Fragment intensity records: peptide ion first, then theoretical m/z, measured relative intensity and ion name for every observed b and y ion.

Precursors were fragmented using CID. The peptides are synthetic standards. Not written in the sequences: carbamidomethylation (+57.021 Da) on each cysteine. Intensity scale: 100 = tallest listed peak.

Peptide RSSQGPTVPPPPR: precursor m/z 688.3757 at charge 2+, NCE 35
mz[244.140]=5 b2;
mz[272.172]=5 y2;
mz[369.224]=7 y3;
mz[407.214]=7 b8^2;
mz[455.741]=5 b9^2;
mz[459.231]=7 b4;
mz[466.277]=9 y4;
mz[504.267]=14 b10^2;
mz[516.253]=7 b5;
mz[552.793]=7 b11^2;
mz[563.330]=80 y5;
mz[566.809]=2 y11^2;
mz[610.325]=2 y12^2;
mz[613.305]=2 b6;
mz[662.398]=14 y6;
mz[714.353]=9 b7;
mz[813.421]=100 b8;
mz[860.499]=14 y8;
mz[910.474]=16 b9;
mz[917.520]=18 y9;
mz[1007.527]=9 b10;
mz[1045.579]=5 y10;
mz[1104.580]=5 b11;
mz[1132.611]=14 y11;
mz[1201.632]=11 b12;
mz[1219.643]=27 y12

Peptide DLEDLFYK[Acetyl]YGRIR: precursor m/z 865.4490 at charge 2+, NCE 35
mz[358.161]=3 b3;
mz[417.751]=1 y6^2;
mz[473.188]=3 b4;
mz[501.326]=4 y4;
mz[533.758]=1 b8^2;
mz[572.817]=3 y8^2;
mz[586.272]=4 b5;
mz[629.359]=85 y9^2;
mz[643.801]=1 b10^2;
mz[664.389]=4 y5;
mz[686.872]=24 y10^2;
mz[721.851]=1 b11^2;
mz[733.340]=3 b6;
mz[751.394]=3 y11^2;
mz[778.393]=2 b12^2;
mz[807.936]=100 y12^2;
mz[834.494]=9 y6;
mz[896.404]=1 b7;
mz[997.558]=4 y7;
mz[1066.509]=1 b8;
mz[1144.626]=1 y8;
mz[1442.695]=2 b11;
mz[1555.779]=2 b12

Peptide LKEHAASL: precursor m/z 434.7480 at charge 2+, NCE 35
mz[132.102]=8 y1;
mz[219.134]=59 y2;
mz[242.186]=15 b2;
mz[290.171]=8 y3;
mz[325.685]=14 b6^2;
mz[361.208]=11 y4;
mz[369.201]=100 b7^2;
mz[371.229]=9 b3;
mz[378.206]=64 y7^2;
mz[498.267]=13 y5;
mz[508.288]=34 b4;
mz[579.325]=26 b5;
mz[627.310]=45 y6;
mz[650.362]=67 b6;
mz[737.394]=23 b7;
mz[755.405]=22 y7

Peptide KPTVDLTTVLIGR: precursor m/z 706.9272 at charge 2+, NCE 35
mz[226.155]=23 b2;
mz[232.140]=5 y2;
mz[327.203]=14 b3;
mz[345.224]=9 y3;
mz[426.271]=9 b4;
mz[428.742]=14 b8^2;
mz[436.782]=5 y8^2;
mz[458.309]=36 y4;
mz[478.277]=9 b9^2;
mz[534.819]=14 b10^2;
mz[541.298]=36 b5;
mz[543.830]=9 y10^2;
mz[557.377]=27 y5;
mz[591.361]=14 b11^2;
mz[594.353]=9 y11^2;
mz[619.871]=9 b12^2;
mz[642.880]=100 y12^2;
mz[654.382]=23 b6;
mz[658.425]=55 y6;
mz[755.430]=23 b7;
mz[759.472]=50 y7;
mz[856.477]=14 b8;
mz[872.556]=86 y8;
mz[955.546]=18 b9;
mz[987.583]=86 y9;
mz[1068.630]=9 b10;
mz[1086.652]=55 y10;
mz[1181.714]=14 b11;
mz[1187.699]=68 y11;
mz[1238.735]=9 b12;
mz[1284.752]=55 y12

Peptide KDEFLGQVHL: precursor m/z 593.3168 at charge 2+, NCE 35
mz[244.129]=6 b2;
mz[269.161]=21 y2;
mz[368.229]=7 y3;
mz[373.172]=4 b3;
mz[471.756]=3 y8^2;
mz[496.288]=5 y4;
mz[520.240]=5 b4;
mz[527.769]=100 b9^2;
mz[529.269]=5 y9^2;
mz[553.309]=39 y5;
mz[633.324]=15 b5;
mz[666.393]=16 y6;
mz[690.346]=3 b6;
mz[813.462]=17 y7;
mz[818.404]=9 b7;
mz[917.473]=49 b8;
mz[942.504]=16 y8;
mz[1054.532]=2 b9;
mz[1057.531]=37 y9

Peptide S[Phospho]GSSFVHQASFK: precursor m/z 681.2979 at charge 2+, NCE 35
mz[294.181]=13 y2;
mz[312.059]=5 b3;
mz[359.188]=4 y6^2;
mz[381.213]=30 y3;
mz[391.647]=13 b7^2;
mz[399.091]=5 b4;
mz[408.722]=5 y7^2;
mz[452.250]=20 y4;
mz[455.676]=6 b8^2;
mz[525.772]=100 y9^2;
mz[534.711]=2 b10^2;
mz[546.160]=8 b5;
mz[569.288]=11 y10^2;
mz[580.309]=35 y5;
mz[597.799]=2 y11^2;
mz[608.245]=4 b11^2;
mz[645.228]=17 b6;
mz[717.368]=64 y6;
mz[782.287]=16 b7;
mz[816.436]=29 y7;
mz[910.345]=7 b8;
mz[963.505]=15 y8;
mz[981.383]=9 b9;
mz[1050.537]=40 y9;
mz[1068.415]=6 b10;
mz[1137.569]=1 y10;
mz[1215.483]=6 b11

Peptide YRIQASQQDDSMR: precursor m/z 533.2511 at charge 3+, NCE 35
mz[175.119]=9 y1;
mz[217.132]=1 b3^2;
mz[281.161]=3 b4^2;
mz[306.159]=6 y2;
mz[312.126]=3 y5^2;
mz[316.679]=11 b5^2;
mz[320.172]=9 b2;
mz[360.195]=28 b6^2;
mz[376.156]=23 y6^2;
mz[393.191]=19 y3;
mz[424.225]=55 b7^2;
mz[433.256]=16 b3;
mz[440.185]=33 y7^2;
mz[483.701]=40 y8^2;
mz[488.254]=60 b8^2;
mz[508.218]=36 y4;
mz[519.219]=28 y9^2;
mz[545.767]=33 b9^2;
mz[561.314]=38 b4;
mz[583.249]=10 y10^2;
mz[603.281]=17 b10^2;
mz[623.245]=100 y5;
mz[632.352]=47 b5;
mz[639.791]=10 y11^2;
mz[646.797]=6 b11^2;
mz[712.317]=7 b12^2;
mz[717.841]=7 y12^2;
mz[719.383]=33 b6;
mz[751.304]=87 y6;
mz[847.442]=22 b7;
mz[879.362]=12 y7;
mz[966.395]=6 y8;
mz[975.501]=1 b8

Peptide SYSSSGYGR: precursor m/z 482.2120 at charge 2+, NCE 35
mz[175.119]=3 y1;
mz[232.140]=5 y2;
mz[251.103]=39 b2;
mz[338.135]=11 b3;
mz[357.164]=3 y7^2;
mz[395.204]=5 y3;
mz[425.167]=5 b4;
mz[438.696]=2 y8^2;
mz[452.225]=19 y4;
mz[512.199]=5 b5;
mz[539.257]=12 y5;
mz[569.220]=2 b6;
mz[626.289]=18 y6;
mz[713.321]=100 y7;
mz[732.284]=2 b7;
mz[789.305]=1 b8

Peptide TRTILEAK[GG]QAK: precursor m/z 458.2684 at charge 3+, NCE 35
mz[129.582]=4 b2^2;
mz[147.113]=14 y1;
mz[173.608]=1 y3^2;
mz[180.106]=2 b3^2;
mz[218.150]=9 y2;
mz[258.156]=9 b2;
mz[293.190]=11 b5^2;
mz[294.677]=17 y4^2;
mz[330.195]=55 y5^2;
mz[346.208]=23 y3;
mz[357.711]=28 b6^2;
mz[359.204]=8 b3;
mz[393.229]=14 b7^2;
mz[394.717]=14 y6^2;
mz[451.259]=100 y7^2;
mz[472.288]=63 b4;
mz[507.801]=12 y8^2;
mz[514.298]=23 b8^2;
mz[558.325]=10 y9^2;
mz[578.328]=18 b9^2;
mz[585.372]=77 b5;
mz[588.346]=39 y4;
mz[613.846]=38 b10^2;
mz[636.375]=4 y10^2;
mz[659.383]=51 y5;
mz[714.414]=42 b6;
mz[785.452]=16 b7;
mz[788.426]=24 y6;
mz[901.510]=1 y7

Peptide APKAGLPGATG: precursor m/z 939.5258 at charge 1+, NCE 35
mz[368.229]=2 b4;
mz[402.198]=22 y5;
mz[515.282]=4 y6;
mz[538.335]=100 b6;
mz[572.304]=2 y7;
mz[635.388]=3 b7;
mz[643.341]=4 y8;
mz[692.409]=6 b8;
mz[763.446]=37 b9;
mz[771.436]=49 y9;
mz[864.494]=27 b10;
mz[868.489]=4 y10